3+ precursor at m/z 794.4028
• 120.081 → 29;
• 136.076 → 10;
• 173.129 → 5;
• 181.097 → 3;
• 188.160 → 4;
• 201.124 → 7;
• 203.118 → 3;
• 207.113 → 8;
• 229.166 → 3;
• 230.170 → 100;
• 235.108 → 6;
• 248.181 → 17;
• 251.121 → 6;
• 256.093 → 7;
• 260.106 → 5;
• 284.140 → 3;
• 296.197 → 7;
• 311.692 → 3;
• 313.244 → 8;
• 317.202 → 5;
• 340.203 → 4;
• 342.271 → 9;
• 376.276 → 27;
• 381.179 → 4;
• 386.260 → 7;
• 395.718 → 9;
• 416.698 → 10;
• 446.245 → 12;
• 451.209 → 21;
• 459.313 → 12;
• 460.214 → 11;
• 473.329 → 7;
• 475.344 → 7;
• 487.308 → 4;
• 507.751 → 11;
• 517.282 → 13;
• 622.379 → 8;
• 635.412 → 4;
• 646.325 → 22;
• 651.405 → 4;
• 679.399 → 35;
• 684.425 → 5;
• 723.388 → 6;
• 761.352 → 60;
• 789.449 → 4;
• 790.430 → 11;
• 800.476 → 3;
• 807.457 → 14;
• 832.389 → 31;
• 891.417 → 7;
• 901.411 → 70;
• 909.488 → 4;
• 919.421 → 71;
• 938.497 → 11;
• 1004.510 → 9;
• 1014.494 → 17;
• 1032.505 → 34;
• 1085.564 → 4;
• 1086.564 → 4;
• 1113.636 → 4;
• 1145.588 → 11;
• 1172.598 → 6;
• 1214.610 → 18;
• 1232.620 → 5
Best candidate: [TMT6plex]-SEAEDASLLSFM[Oxidation]QGYMK[TMT6plex] (prob. 0.60); [TMT6plex]-SEAEDASLLSFMQGYM[Oxidation]K[TMT6plex] (prob. 0.25)
Localization is not certain.
From protein: Apolipoprotein C-III (APOC3, P02656)
Position in protein: 21-37
Organism: Homo sapiens
Precursor neutral mass: 2380.187 Da
Fragment assignments for the leading candidate:
y1+	376.28
b1+	317.20
b2+	446.25
b3+	517.28
b4+	646.33
b5+	761.35
b6+	832.39
b7+	919.42
b8+	1032.51
b9+	1145.59
b10+	1232.62
y6-CH4SO+	938.50
y7-CH4SO+	1085.56
y8-CH4SO+	1172.60
b7-H2O+	901.41
b8-H2O+	1014.49
b10-H2O+	1214.61
a8+	1004.51
internal SL-CO	173.13
internal SL	201.12
internal SF-CO	207.11
internal SF	235.11
imm(F)	120.08
imm(Y)	136.08
tag ion	230.17
y7-CH4SO+ iso1	1086.56

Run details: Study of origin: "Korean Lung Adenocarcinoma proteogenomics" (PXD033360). The sample derives from Homo sapiens. Experimental condition: material: lung tissue; clinical group: never-smoker lung adenocarcinoma without EGFR or ALK alteration; extract: tryptic peptides, high-pH reversed-phase fraction, global proteome; fraction: 1. Peptides were produced with trypsin as the protease. Measured on Q Exactive (HCD).